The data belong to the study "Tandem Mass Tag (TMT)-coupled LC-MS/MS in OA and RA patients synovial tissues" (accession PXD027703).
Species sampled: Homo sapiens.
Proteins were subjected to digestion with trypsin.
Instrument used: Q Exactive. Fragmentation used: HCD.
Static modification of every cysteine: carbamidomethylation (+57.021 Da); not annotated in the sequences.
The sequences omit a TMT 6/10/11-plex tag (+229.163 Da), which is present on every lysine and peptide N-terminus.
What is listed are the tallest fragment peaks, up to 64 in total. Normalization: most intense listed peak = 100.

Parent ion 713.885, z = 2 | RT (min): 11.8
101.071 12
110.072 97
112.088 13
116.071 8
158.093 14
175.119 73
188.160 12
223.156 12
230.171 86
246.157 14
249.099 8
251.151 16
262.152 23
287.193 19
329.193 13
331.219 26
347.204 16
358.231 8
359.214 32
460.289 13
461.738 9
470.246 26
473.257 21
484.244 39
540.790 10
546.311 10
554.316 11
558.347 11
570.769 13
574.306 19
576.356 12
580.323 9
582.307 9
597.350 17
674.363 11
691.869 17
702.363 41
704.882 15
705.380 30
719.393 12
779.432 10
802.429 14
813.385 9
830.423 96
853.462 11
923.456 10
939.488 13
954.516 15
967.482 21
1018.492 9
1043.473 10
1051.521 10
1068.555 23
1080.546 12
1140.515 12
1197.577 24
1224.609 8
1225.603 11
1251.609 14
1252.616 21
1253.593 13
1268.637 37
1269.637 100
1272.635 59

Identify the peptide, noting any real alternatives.
ENTQQHITAR (firm, 99%)

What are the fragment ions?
[(101.071, "immonium Q"), (110.072, "immonium H"), (112.088, "immonium R-NH3"), (158.093, "y1-NH3+"), (175.119, "y1+"), (223.156, "int(HI-CO)"), (230.171, "tag ion"), (246.157, "y2+"), (251.151, "int(HI)"), (329.193, "y3-H2O+"), (331.219, "a1+"), (347.204, "y3+"), (359.214, "b1+"), (460.289, "y4+"), (473.257, "b2+"), (484.244, "b6++"), (540.790, "b7++"), (546.311, "a3+"), (574.306, "b3+"), (580.323, "y5-NH3+"), (582.307, "b8-H2O++"), (597.350, "y5+"), (702.363, "b4+"), (704.882, "precursor-H2O++"), (802.429, "a5+"), (830.423, "b5+"), (853.462, "y7+"), (939.488, "a6+"), (954.516, "y8+"), (967.482, "b6+"), (1051.521, "y9-NH3+"), (1068.555, "y9+")]

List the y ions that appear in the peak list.
y1, y2, y3, y4, y5, y7, y8 and y9.

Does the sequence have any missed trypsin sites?
Zero.